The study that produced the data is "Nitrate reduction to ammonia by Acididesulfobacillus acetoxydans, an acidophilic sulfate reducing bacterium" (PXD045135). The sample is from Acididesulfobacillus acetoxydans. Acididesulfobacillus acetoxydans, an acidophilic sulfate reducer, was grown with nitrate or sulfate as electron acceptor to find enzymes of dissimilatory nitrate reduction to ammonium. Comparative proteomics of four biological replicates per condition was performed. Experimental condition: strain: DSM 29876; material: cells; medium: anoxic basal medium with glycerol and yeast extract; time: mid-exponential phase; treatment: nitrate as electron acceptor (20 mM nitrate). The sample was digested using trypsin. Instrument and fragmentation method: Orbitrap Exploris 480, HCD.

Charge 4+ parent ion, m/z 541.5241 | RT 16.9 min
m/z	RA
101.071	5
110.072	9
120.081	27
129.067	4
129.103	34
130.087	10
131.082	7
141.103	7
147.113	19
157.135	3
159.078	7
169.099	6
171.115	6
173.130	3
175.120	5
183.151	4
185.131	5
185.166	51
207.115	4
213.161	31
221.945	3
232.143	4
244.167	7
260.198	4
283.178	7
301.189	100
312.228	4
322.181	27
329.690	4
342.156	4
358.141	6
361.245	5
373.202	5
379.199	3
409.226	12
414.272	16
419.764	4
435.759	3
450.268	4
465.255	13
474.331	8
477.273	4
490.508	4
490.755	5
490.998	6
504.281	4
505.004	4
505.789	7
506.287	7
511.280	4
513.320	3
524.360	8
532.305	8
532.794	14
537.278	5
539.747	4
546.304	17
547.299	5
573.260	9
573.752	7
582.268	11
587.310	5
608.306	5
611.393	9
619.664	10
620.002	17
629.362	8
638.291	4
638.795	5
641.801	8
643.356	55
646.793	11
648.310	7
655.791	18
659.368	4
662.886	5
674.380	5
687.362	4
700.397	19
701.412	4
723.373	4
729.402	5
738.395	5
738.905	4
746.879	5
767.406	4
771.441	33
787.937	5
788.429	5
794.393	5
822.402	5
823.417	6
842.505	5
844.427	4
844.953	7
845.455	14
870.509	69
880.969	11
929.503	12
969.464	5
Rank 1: FGHYKEGQESFPLPGKEGR (90%)
Modified residues: none
Chemical formula: C98H143N27O29
Calculated monoisotopic mass: 2162.0545 Da
Error: +5.9 ppm
Bonds covered: 7 of 18
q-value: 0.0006
From protein: Phosphoglucomutase (DEACI_2489, A0A8S0X5N7)
Location: 453-471
Observed mass: 2162.067 Da
Fragment ions: {"175.120": "y1", "232.143": "y2", "546.304": "y5", "643.356": "y6", "322.181": "y6++", "342.156": "b3", "582.268": "b10++", "655.791": "b11++", "573.260": "b10-H2O++", "573.752": "b10-NH3++", "646.793": "b11-H2O++", "537.278": "precursor-NH3++++", "101.071": "immonium Q", "110.072": "immonium H", "120.081": "immonium F"}
Likely also present: VIVAANIGTPK/2 at m/z 541.83, with y1 147.113, b2 213.161, y2 244.167, b3 312.228, y6 629.362, y8 771.441, y9 870.509